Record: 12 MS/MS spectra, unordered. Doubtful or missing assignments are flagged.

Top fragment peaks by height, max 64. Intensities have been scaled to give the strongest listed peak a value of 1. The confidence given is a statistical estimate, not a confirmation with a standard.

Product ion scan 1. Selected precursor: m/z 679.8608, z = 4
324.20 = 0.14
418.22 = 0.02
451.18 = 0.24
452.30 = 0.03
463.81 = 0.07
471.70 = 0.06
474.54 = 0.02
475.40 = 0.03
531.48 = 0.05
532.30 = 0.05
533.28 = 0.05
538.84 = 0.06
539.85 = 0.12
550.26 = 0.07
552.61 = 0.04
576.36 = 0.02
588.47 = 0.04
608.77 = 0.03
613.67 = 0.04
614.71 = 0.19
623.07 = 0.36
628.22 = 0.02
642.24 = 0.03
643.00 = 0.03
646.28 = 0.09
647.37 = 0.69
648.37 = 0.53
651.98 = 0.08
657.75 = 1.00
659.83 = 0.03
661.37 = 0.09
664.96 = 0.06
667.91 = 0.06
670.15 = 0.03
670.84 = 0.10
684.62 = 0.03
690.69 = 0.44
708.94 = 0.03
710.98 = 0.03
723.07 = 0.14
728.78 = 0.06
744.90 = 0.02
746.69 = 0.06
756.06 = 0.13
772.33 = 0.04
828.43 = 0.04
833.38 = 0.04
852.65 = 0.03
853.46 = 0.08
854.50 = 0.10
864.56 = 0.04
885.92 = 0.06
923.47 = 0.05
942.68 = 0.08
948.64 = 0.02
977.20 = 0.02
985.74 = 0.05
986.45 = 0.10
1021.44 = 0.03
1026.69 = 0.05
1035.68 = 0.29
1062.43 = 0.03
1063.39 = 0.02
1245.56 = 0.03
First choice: [TMTpro]-LDGNELDLSLSDLNEVPVK[TMTpro] + a calcium ion in place of two protons (+37.947 Da) (site open), 90%
Organism: Mus musculus
Matched peaks:
647.37,y3
1035.68,b16²⁺
451.18,y1
324.20,y3²⁺
986.45,b15²⁺
942.68,y14²⁺
550.26,y2
885.92,y13²⁺
828.43,y12²⁺
833.38,b5
452.30,y1 iso1
418.22,b1

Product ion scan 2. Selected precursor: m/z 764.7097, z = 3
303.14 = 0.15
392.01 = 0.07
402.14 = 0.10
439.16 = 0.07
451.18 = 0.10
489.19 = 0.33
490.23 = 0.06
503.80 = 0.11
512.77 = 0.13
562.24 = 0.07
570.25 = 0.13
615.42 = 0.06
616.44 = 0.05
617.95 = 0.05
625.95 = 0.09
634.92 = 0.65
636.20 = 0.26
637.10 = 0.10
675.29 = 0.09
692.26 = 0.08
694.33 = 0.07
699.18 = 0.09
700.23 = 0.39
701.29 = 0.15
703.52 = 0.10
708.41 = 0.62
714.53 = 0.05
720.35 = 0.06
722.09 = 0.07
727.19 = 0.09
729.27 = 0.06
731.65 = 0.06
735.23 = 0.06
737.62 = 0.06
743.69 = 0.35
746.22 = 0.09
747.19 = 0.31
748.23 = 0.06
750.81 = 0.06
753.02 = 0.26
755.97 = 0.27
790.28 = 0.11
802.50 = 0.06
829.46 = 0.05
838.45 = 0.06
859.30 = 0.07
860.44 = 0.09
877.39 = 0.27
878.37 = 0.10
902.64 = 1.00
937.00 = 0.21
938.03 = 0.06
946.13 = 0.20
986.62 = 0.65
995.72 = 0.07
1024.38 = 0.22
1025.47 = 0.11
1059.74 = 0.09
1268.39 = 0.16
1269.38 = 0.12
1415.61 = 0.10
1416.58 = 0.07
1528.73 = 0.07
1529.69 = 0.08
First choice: [TMTpro]-Q[Deamidated]QLDSFDEFIQM[Oxidation]SVQR, 75%; [TMTpro]-QQ[Deamidated]LDSFDEFIQM[Oxidation]SVQR, 25%
Organism: Mus musculus
Matched peaks for the leading candidate:
902.64,b12²⁺
634.92,y10²⁺ or b8²⁺
986.62,b14-H2O²⁺
708.41,y11²⁺ or b9²⁺
489.19,y4
747.19,y6-NH3
755.97,b10-H2O²⁺
877.39,y7 or b5
636.20,y5
1024.38,y8 or b6
937.00,b13-H2O²⁺
946.13,b13²⁺
1268.39,y10 or b8
303.14,y2
512.77,y8²⁺
570.25,b7²⁺
790.28,b4
637.10,y5 iso1
1415.61,y11 or b9
402.14,y3
675.29,b3
1059.74,b15²⁺
625.95,b8-H2O²⁺ or y10-H2O²⁺
699.18,b9-H2O²⁺ or y11-H2O²⁺
746.22,y6-H2O
1529.69,b10 iso1
1528.73,b10
562.24,b2
748.23,y6-NH3 iso1
490.23,y4 iso1

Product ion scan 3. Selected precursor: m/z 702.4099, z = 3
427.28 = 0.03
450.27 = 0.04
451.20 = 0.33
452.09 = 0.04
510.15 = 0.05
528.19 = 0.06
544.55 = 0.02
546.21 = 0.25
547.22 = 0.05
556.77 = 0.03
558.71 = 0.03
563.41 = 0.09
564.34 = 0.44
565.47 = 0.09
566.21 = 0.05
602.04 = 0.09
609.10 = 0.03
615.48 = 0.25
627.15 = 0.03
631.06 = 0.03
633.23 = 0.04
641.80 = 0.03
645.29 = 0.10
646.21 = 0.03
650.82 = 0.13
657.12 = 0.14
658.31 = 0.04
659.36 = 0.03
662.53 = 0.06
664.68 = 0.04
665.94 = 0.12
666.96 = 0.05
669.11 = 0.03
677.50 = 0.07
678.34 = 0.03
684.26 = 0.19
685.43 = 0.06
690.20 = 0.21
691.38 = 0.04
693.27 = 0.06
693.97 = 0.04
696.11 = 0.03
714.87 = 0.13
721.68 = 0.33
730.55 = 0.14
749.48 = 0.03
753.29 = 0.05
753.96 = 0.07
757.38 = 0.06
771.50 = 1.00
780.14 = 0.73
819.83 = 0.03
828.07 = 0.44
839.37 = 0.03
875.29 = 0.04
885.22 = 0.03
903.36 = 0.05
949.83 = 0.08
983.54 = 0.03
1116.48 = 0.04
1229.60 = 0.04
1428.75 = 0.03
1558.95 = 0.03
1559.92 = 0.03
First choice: TGLSSEQTVNVLAQILK[TMTpro], 90%
Modifications: a TMTpro tag on K17
Calculated mass: 2104.2064 Da
Matched intensity: 50%
Bond coverage: 7 of 16
Organism: Mus musculus
Residues whose order the peaks leave open: T1-V9, N10-V11
Matched peaks:
771.50,b15²⁺
564.34,y2
828.07,b16²⁺
451.20,y1
546.21,y2-H2O
615.48,b12²⁺
714.87,b14²⁺
650.82,b13²⁺
565.47,y2 iso1
602.04,y8²⁺
677.50,y3
547.22,y2-H2O iso1
903.36,b9
1116.48,b11
1229.60,b12
452.09,y1 iso1
558.71,b11²⁺
1428.75,b14
678.34,y3 iso1

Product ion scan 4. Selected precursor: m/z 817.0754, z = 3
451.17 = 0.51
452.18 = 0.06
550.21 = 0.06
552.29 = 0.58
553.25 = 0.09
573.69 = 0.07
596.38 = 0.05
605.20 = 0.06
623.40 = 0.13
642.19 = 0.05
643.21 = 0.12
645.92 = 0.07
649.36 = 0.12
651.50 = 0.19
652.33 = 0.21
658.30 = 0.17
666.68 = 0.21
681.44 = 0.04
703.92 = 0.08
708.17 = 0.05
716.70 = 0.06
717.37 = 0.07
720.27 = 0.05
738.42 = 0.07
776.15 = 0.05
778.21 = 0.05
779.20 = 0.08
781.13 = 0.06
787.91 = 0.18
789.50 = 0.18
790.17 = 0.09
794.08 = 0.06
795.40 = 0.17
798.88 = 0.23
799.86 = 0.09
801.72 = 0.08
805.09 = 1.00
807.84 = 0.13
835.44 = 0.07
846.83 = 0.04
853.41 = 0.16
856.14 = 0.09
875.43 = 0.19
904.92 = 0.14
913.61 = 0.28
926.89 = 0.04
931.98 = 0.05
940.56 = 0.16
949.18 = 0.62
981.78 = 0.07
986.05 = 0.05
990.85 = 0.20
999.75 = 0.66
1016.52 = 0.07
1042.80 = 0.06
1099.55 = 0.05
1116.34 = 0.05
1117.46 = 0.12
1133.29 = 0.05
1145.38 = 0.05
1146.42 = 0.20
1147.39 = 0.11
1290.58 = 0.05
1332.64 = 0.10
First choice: [TMTpro]-ANDNGVDGVWTYDDATK[TMTpro], 99%
Modifications: a TMTpro tag on the N-terminus and a TMTpro tag on K17
Calculated mass: 2448.2054 Da
Matched intensity: 59%
Bond coverage: 11 of 16
Organism: Streptococcus sp.
Residues whose order the peaks leave open: A1-D3, N4-G5, D7-V9
Matched peaks:
999.75,b16²⁺
949.18,b15²⁺
552.29,y2
451.17,y1
798.88,b12²⁺
666.68,b10²⁺
652.33,y8²⁺
1146.42,b9
990.85,b16-H2O²⁺
875.43,b6
787.91,y11²⁺
940.56,b15-H2O²⁺
853.41,y5
904.92,b14-H2O²⁺
623.40,y3
1117.46,y7
1147.39,b9 iso1
1332.64,b10
553.25,y2 iso1
856.14,b13²⁺
717.37,b11²⁺
835.44,y5-H2O
573.69,b9²⁺
1016.52,y6
738.42,y4
605.20,b3
452.18,y1 iso1
776.15,b5
720.27,y4-H2O
1099.55,y7-H2O

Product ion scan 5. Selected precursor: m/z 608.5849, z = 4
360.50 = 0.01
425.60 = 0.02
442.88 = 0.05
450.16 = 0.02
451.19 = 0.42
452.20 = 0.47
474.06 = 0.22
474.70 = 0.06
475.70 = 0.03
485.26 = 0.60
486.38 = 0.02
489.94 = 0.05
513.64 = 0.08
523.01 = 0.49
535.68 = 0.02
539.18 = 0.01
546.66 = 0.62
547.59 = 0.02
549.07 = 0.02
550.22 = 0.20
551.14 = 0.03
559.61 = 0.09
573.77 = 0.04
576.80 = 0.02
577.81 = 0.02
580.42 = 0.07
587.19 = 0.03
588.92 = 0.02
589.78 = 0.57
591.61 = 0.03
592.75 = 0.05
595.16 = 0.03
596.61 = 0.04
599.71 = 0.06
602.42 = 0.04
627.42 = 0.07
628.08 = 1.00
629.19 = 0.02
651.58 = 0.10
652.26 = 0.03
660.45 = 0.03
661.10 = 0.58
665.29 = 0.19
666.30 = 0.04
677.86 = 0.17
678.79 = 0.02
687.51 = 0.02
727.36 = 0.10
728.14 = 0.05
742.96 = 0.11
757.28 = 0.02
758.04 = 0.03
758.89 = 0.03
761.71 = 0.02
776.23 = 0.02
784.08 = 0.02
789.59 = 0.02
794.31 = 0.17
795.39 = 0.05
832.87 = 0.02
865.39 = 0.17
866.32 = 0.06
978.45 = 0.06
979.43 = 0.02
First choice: [TMTpro]-RNEQN[Deamidated]GAAAHVIAEDVK[TMTpro], 80%; [TMTpro]-RNEQ[Deamidated]NGAAAHVIAEDVK[TMTpro], 10%; [TMTpro]-RN[Deamidated]EQNGAAAHVIAEDVK[TMTpro], 10%
Organism: Mus musculus
Matched peaks for the leading candidate:
628.08,b15³⁺
546.66,b13³⁺
485.26,b11³⁺
661.10,b16³⁺
589.78,b14³⁺
523.01,b12³⁺
452.20,b10³⁺
451.19,y1
474.06,b5²⁺
550.22,y2
665.29,y3
677.86,b10²⁺
865.39,y5
794.31,y4
742.96,y12²⁺
727.36,b11²⁺
978.45,y6
866.32,y5 iso1
795.39,y4 iso1
573.77,b8²⁺
666.30,y3 iso1
551.14,y2 iso1
979.43,y6 iso1

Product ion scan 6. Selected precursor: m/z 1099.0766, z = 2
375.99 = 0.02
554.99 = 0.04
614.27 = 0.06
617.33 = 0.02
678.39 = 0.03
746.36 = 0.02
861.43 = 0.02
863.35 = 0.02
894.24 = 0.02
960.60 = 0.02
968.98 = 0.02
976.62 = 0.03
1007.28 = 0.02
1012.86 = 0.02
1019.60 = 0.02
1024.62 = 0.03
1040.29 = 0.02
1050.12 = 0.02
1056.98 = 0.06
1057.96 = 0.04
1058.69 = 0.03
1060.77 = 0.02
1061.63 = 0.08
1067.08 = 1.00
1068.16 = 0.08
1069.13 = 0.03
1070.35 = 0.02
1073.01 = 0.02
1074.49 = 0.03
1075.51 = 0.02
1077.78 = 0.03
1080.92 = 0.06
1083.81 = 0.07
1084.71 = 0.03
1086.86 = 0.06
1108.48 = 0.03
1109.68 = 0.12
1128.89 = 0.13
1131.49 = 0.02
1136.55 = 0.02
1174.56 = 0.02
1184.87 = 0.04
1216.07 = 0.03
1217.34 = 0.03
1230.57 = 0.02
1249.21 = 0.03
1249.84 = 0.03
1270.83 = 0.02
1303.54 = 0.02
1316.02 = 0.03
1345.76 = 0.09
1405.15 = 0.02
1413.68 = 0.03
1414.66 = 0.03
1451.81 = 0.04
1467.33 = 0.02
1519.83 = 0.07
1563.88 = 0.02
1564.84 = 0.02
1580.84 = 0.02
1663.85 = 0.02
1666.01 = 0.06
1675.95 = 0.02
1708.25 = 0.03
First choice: [TMTpro]-ALQEW[Oxidation]ILETDGVSLM[Oxidation]R, 40%
Matched peaks:
1061.63,b6
1519.83,b10
1451.81,y12
678.39,y6
1174.56,b7
1136.55,y10
617.33,b3
1675.95,b12

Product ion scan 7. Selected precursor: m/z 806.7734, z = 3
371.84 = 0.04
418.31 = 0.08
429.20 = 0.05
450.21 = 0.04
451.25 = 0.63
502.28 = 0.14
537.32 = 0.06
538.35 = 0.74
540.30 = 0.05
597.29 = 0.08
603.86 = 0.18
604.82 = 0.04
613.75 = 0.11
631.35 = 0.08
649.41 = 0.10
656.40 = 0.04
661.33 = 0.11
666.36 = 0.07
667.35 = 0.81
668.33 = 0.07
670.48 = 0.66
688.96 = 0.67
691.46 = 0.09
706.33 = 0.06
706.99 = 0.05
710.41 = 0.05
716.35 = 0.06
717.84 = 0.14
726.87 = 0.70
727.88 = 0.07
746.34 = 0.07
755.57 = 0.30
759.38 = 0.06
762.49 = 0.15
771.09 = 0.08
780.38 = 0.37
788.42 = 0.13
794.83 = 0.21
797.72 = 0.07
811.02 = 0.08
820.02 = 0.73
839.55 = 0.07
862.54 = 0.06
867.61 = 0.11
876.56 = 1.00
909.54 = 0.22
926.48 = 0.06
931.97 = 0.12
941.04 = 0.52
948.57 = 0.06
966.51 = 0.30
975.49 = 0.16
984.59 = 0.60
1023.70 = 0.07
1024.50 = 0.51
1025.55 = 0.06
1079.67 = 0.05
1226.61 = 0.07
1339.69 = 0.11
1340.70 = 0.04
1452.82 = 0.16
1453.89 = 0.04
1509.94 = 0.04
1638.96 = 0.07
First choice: [TMTpro]-LSGEAFDW[Oxidation]LLGEIESK[TMTpro], 90%
Modifications: a TMTpro tag on the N-terminus, oxidation on W8 and a TMTpro tag on K16
Calculated mass: 2417.2975 Da
Matched intensity: 83%
Bond coverage: 10 of 15
Organism: Mus musculus
Residues whose order the peaks leave open: S2-E4, A5-D7, G11-E12
Matched peaks:
876.56,b13²⁺
667.35,y3
538.35,y2
820.02,b12²⁺
726.87,b10²⁺
688.96,y9-H2O²⁺
670.48,b9²⁺
451.25,y1
984.59,b15²⁺
941.04,b14²⁺
1024.50,b7
780.38,y4
755.57,y10²⁺ or b11²⁺
966.51,y6
909.54,y5 or b6
975.49,b15-H2O²⁺
1452.82,b10
762.49,b5 or y4-H2O
717.84,b10-H2O²⁺
931.97,b14-H2O²⁺
1339.69,b9
867.61,b13-H2O²⁺
661.33,b9-H2O²⁺
613.75,b8²⁺
649.41,y3-H2O
691.46,b4
418.31,b1
811.02,b12-H2O²⁺
668.33,y3 iso1
1226.61,b8
1025.55,b7 iso1
540.30,y7²⁺
1079.67,y7
1340.70,b9 iso1
1453.89,b10 iso1

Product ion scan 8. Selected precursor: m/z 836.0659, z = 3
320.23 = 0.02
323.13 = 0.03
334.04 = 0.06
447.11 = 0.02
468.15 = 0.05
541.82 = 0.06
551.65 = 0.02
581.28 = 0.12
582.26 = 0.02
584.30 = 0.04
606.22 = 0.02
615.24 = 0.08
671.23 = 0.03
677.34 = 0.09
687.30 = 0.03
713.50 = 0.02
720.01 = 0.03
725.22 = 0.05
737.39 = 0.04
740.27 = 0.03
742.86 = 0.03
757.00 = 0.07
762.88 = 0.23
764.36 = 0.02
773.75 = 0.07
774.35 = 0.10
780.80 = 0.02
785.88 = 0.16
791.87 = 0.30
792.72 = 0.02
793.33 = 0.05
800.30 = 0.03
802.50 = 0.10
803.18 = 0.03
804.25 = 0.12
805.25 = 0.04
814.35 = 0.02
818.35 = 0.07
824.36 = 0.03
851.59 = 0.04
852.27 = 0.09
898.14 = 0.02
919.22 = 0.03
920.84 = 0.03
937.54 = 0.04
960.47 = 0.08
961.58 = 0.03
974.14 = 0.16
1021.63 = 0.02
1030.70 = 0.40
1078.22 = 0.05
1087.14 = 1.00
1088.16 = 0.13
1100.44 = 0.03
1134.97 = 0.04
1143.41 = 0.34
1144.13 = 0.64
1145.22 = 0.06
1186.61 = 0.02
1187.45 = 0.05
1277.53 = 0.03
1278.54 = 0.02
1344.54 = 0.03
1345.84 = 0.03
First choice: [TMTpro]-YLPDGSYEDW[Oxidation]GVDELIISD, 90%
Modifications: a TMTpro tag on the N-terminus and oxidation on W10
Calculated mass: 2505.1760 Da
Matched intensity: 52%
Bond coverage: 14 of 18
Organism: Mus musculus
Residues whose order the peaks leave open: P3-D4, G5-S6, D13-E14, S18-D19
Matched peaks:
1087.14,b16²⁺
1030.70,b15²⁺
1143.41,b17²⁺
974.14,b14²⁺
581.28,b2
804.25,y7
774.35,b10²⁺
802.50,b11²⁺
852.27,b12²⁺
615.24,b8²⁺
960.47,y9
334.04,y3
793.33,b4
468.15,b1
805.25,y7 iso1
937.54,b6
1277.53,y11
671.23,y6-H2O
961.58,y9 iso1
1100.44,b7
1344.54,b9
582.26,b2 iso1
1278.54,y11 iso1
447.11,y4

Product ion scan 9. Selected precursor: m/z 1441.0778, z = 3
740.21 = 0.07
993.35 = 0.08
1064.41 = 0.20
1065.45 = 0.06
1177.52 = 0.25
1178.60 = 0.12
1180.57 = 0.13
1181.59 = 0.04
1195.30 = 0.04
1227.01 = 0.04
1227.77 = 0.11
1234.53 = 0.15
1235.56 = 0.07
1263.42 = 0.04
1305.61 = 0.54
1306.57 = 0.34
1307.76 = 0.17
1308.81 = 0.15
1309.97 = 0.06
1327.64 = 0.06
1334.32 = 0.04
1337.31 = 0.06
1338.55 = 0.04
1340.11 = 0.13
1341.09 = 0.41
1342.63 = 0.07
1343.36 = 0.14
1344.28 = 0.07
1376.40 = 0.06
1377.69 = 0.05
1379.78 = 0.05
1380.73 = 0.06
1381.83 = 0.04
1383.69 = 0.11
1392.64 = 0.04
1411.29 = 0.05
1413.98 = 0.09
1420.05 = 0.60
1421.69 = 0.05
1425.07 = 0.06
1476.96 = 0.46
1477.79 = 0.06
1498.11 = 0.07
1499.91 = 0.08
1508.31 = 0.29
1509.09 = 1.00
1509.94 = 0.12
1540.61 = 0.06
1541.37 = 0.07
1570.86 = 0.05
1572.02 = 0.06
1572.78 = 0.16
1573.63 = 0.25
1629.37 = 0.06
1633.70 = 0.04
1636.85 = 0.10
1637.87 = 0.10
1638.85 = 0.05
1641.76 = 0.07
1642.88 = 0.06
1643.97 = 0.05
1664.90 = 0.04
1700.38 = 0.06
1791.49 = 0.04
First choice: [TMTpro]-EEETEAAIGAPPAAPEGPETK[TMTpro]PVLM[Oxidation]PLTEGPGAEGPR isolated at M+1, 90%
Modifications: a TMTpro tag on the N-terminus, a TMTpro tag on K21 and oxidation on M25
Calculated mass: 4319.2128 Da
Matched intensity: 37%
Bond coverage: 11 of 36
Organism: Mus musculus
Residues whose order the peaks leave open: E1-A6, P15-K21, P22-L24, P26-E29, G30-R37
Matched peaks:
1305.61,b10
1306.57,b10 iso1
1508.31,y27²⁺
1177.52,b8
1064.41,b7
1572.78,y29²⁺
1234.53,b9
1180.57,y12
1340.11,y23²⁺
1178.60,b8 iso1
1636.85,y16
1637.87,y16 iso1
993.35,b6
740.21,y8
1641.76,b14
1342.63,b21²⁺
1235.56,b9 iso1
1642.88,b14 iso1
1327.64,y13
1411.29,y25²⁺
1181.59,y12 iso1

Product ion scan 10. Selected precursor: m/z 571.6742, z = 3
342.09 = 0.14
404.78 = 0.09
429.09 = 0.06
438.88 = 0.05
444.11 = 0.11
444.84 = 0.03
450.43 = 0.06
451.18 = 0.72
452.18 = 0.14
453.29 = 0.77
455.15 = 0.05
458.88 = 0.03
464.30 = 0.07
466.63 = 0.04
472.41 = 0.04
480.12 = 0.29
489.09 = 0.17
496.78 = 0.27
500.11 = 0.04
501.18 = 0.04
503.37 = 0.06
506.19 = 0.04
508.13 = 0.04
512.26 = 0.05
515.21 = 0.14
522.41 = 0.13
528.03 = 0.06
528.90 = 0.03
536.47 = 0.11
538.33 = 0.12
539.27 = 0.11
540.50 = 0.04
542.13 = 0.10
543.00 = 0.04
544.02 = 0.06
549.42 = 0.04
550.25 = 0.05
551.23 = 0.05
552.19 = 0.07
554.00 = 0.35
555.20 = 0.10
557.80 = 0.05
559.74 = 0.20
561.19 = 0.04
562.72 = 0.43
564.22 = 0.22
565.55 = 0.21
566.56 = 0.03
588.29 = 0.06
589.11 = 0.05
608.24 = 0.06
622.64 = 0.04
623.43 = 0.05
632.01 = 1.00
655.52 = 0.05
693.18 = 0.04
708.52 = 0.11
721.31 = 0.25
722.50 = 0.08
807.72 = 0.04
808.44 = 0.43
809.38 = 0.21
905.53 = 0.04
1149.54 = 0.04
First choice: [TMTpro]-FGVLSPDELK[TMTpro], 99%
Modifications: a TMTpro tag on the N-terminus and a TMTpro tag on K10
Calculated mass: 1712.0006 Da
Matched intensity: 49%
Bond coverage: 4 of 9
Organism: Mus musculus
Residues whose order the peaks leave open: F1-V3, S5-E8
Matched peaks:
632.01,b9²⁺
453.29,y5²⁺ or b6²⁺
451.18,y1
808.44,y4 or b5
496.78,y6²⁺
721.31,b4
564.22,y2
565.55,precursor-H2O³⁺
444.11,y5-H2O²⁺ or b6-H2O²⁺
404.78,b5²⁺ or y4²⁺
722.50,b4 iso1
608.24,b3
1149.54,b8

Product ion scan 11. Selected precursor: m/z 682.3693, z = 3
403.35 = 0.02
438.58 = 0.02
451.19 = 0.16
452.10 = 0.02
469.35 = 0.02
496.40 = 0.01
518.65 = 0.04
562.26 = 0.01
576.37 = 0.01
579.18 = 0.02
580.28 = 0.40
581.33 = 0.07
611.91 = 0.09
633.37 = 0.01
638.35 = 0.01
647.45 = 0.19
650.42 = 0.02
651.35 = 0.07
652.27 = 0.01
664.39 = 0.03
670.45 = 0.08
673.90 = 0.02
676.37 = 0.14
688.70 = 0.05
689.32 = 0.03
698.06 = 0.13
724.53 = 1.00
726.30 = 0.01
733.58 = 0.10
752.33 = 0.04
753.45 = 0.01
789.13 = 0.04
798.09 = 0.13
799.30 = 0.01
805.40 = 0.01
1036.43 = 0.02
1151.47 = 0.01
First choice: [TMTpro]-ETTTEAVDAATAEK[TMTpro], 90%
Modifications: a TMTpro tag on the N-terminus and a TMTpro tag on K14
Calculated mass: 2044.0821 Da
Matched intensity: 85%
Bond coverage: 7 of 13
Organism: Streptococcus sp.
Residues whose order the peaks leave open: E1-V7
Matched peaks:
724.53,b12-H2O²⁺
580.28,y2
647.45,b10²⁺
451.19,y1
676.37,precursor-H2O³⁺
698.06,b11²⁺
798.09,b13²⁺ or y13-NH3²⁺
733.58,b12²⁺
611.91,b9²⁺
651.35,y3
688.70,b11-H2O²⁺
518.65,b7²⁺
752.33,y4
452.10,y1 iso1
1036.43,b7
753.45,y4 iso1
652.27,y3 iso1
1151.47,b8

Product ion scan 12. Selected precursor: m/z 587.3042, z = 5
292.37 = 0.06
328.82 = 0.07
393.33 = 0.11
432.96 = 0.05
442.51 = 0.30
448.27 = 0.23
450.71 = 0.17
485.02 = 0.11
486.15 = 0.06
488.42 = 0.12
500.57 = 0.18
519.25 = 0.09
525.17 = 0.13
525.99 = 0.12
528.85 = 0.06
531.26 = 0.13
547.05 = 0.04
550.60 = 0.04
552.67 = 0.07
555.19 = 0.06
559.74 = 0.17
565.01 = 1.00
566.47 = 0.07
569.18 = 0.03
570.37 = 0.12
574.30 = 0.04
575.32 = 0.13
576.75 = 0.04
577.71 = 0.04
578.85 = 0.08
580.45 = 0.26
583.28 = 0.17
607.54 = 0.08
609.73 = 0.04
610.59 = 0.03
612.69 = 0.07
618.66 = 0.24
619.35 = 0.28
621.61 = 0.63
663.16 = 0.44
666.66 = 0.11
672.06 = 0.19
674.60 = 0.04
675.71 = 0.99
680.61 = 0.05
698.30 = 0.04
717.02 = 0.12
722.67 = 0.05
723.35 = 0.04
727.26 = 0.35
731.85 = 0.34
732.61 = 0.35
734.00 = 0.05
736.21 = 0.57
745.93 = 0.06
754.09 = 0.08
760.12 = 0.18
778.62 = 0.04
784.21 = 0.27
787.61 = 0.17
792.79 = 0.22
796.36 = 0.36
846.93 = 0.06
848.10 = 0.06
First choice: [TMTpro]-ITHEVDELTQIIADVSQDPTLPR with a calcium ion in place of two protons (+37.947 Da); the site is not settled, 90%
Organism: Mus musculus
Matched peaks:
565.01,b7²⁺
675.71,y12²⁺
621.61,b8²⁺
736.21,y6
796.36,y14²⁺
731.85,y13²⁺
618.66,y11²⁺
792.79,b11²⁺
672.06,b9²⁺
500.57,b6²⁺
583.28,y5
393.33,b4²⁺
519.25,b2

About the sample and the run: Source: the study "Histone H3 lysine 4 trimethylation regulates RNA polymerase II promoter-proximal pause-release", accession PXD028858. The biological source of the sample is Mus musculus. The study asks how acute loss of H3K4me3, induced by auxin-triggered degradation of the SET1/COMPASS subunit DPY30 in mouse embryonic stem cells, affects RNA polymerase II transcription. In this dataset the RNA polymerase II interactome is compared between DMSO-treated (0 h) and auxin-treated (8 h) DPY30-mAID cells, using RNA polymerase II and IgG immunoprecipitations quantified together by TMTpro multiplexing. The sample: strain: E14 embryonic stem cells, DPY30-mAID; material: cells; extract: immunoprecipitate; mixed conditions: vehicle (DMSO) 0 h and auxin 8 h; anti-RNA polymerase II and IgG control pull-downs. The peptides result from digestion with trypsin. Tandem mass spectra were obtained on Orbitrap Fusion Lumos by means of CID fragmentation. Low-resolution MS/MS; allow 0.5 m/z on fragment masses.